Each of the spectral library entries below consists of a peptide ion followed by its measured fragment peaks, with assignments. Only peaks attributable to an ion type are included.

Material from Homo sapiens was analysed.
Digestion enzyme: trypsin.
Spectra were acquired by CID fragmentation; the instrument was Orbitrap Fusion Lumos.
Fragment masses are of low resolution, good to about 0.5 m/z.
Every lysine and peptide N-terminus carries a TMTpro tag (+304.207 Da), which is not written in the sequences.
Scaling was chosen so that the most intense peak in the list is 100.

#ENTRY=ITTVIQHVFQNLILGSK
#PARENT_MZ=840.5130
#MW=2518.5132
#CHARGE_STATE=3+
                  No.                   M/Z    Relative intensity            assignment
                    1                 451.4                    43                    y1
                    2                 538.4                    22                    y2
                    3                 549.6                    30                  b7^2
                    4                 595.5                    94                    y3
                    5                 596.4                    30                  y3+i
                    6                 599.2                    52                  b8^2
                    7                 708.5                    68                    y4
                    8                 719.4                    16                    b4
                    9                 736.7                    38                 b10^2
                   10                 793.9                    64                 b11^2
                   11                 821.7                    44                    y5
                   12                 822.7                    30                  y5+i
                   13                 850.3                   100                 b12^2
                   14                 906.6                    31                 b13^2
                   15                 934.9                    28                    y6
                   16                1035.4                    22                 b16^2
$$$$
Conf.: near certain

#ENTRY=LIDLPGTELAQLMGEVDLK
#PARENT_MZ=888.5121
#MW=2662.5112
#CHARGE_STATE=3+
                  No.                   M/Z    Relative intensity            assignment
                    1                 451.5                    76                    y1
                    2                 452.5                    15                  y1+i
                    3                 564.5                    44                    y2
                    4                 565.5                    14                  y2+i
                    5                 629.0                    12                  b9^2
                    6                 661.6                    14                y3-H2O
                    7                 664.5                    29                 b10^2
                    8                 679.6                    71                    y3
                    9                 680.7                    27                  y3+i
                   10                 759.7                    48                    b4
                   11                 760.7                    30                  b4+i
                   12                 778.6                    33                    y4
                   13                 779.7                    15                  y4+i
                   14                 784.9                   100                 b12^2
                   15                 907.7                    13                    y5
                   16                 943.9                    47                 b15^2
                   17                 946.7                    14                y6-H2O
                   18                 964.6                    47                    y6
                   19                 965.7                    31                  y6+i
                   20                 984.3                    13             b16-H2O^2
                   21                1014.7                    14                    b7
                   22                1050.9                    24                 b17^2
                   23                1077.8                    13                y7-H2O
                   24                1095.7                    19                    y7
                   25                1096.7                    15                  y7+i
                   26                1107.5                    33                 b18^2
                   27                1327.8                    12                   b10
                   28                1328.8                    12                 b10+i
$$$$
Conf.: near certain